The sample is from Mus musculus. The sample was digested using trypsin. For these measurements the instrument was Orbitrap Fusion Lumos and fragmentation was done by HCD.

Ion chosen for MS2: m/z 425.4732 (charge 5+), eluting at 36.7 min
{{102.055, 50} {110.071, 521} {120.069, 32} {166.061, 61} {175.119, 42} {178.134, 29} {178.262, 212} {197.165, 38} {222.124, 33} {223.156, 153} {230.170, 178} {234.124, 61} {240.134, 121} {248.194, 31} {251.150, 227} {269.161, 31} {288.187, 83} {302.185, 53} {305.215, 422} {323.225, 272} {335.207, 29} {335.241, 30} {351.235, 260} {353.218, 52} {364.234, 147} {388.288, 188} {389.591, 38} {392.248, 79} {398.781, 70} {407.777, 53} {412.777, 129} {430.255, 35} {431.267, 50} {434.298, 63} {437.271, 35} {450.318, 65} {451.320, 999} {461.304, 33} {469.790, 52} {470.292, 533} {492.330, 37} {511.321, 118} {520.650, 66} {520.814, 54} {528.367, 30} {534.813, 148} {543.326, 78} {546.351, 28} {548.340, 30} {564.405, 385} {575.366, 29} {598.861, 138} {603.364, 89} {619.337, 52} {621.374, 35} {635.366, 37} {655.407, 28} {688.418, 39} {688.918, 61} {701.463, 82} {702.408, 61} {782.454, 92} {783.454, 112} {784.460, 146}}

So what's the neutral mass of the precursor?
2122.330 Da, where the mass equals 5 times (m/z − 1.00728).

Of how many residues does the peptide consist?
Its length is 10 residues.

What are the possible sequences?
SK[TMTpro]DEK[TMTpro]ILHIK[TMTpro]
Probability correct: 99%

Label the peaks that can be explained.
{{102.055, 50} [imm. E] {110.071, 521} [imm. H] {120.069, 32} [none] {166.061, 61} [none] {175.119, 42} [none] {178.134, 29} [none] {178.262, 212} [none] {197.165, 38} [none] {222.124, 33} [none] {223.156, 153} [none] {230.170, 178} [none] {234.124, 61} [none] {240.134, 121} [none] {248.194, 31} [none] {251.150, 227} [none] {269.161, 31} [none] {288.187, 83} [none] {302.185, 53} [none] {305.215, 422} [whole tag] {323.225, 272} [none] {335.207, 29} [none] {335.241, 30} [none] {351.235, 260} [y3^2] {353.218, 52} [none] {364.234, 147} [int ILH] {388.288, 188} [none] {389.591, 38} [none] {392.248, 79} [none] {398.781, 70} [none] {407.777, 53} [y4^2] {412.777, 129} [none] {430.255, 35} [none] {431.267, 50} [none] {434.298, 63} [y1-17] {437.271, 35} [b6^3] {450.318, 65} [none] {451.320, 999} [y1] {461.304, 33} [none] {469.790, 52} [none] {470.292, 533} [none] {492.330, 37} [none] {511.321, 118} [none] {520.650, 66} [b8^3] {520.814, 54} [none] {528.367, 30} [none] {534.813, 148} [none] {543.326, 78} [none] {546.351, 28} [none] {548.340, 30} [none] {564.405, 385} [y2] {575.366, 29} [none] {598.861, 138} [b5^2] {603.364, 89} [none] {619.337, 52} [none] {621.374, 35} [none] {635.366, 37} [b3] {655.407, 28} [b6^2] {688.418, 39} [none] {688.918, 61} [none] {701.463, 82} [y3] {702.408, 61} [none] {782.454, 92} [none] {783.454, 112} [none] {784.460, 146} [none]}

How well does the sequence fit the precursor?
Theoretical m/z = 425.4732, thus error = 0.0 ppm.